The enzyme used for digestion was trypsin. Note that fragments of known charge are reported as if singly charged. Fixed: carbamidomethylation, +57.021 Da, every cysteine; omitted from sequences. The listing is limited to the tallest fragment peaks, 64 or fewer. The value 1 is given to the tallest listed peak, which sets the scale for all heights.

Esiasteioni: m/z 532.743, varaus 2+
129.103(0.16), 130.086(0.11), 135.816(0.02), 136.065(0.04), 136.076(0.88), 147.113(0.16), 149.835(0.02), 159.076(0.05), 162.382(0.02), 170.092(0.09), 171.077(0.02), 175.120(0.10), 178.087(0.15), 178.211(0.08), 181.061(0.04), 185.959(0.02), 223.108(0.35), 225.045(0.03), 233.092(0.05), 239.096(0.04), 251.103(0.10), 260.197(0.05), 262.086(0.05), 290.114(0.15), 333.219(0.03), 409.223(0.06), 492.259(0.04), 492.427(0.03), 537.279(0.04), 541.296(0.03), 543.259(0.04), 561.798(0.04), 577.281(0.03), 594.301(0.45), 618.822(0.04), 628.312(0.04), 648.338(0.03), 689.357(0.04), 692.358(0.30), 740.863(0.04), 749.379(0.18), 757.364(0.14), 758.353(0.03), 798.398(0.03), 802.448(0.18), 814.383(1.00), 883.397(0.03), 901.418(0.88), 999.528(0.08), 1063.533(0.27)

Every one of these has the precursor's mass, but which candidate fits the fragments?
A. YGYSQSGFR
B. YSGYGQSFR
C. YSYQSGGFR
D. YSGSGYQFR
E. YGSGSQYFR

Answer: B, YSGYGQSFR. b and y ions matched in the spectrum: 3 for A, 8 for B, 4 for C, 5 for D and 3 for E.

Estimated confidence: confident, 99%
Assigned peaks: 814.383 (y7), 136.076 (immonium Y), 901.418 (y8), 594.301 (y5), 223.108 (a2), 290.114 (b3-H2O), 757.364 (y6), 251.103 (b2), 175.120 (y1), 409.223 (y3), 233.092 (b2-H2O), 537.279 (y4)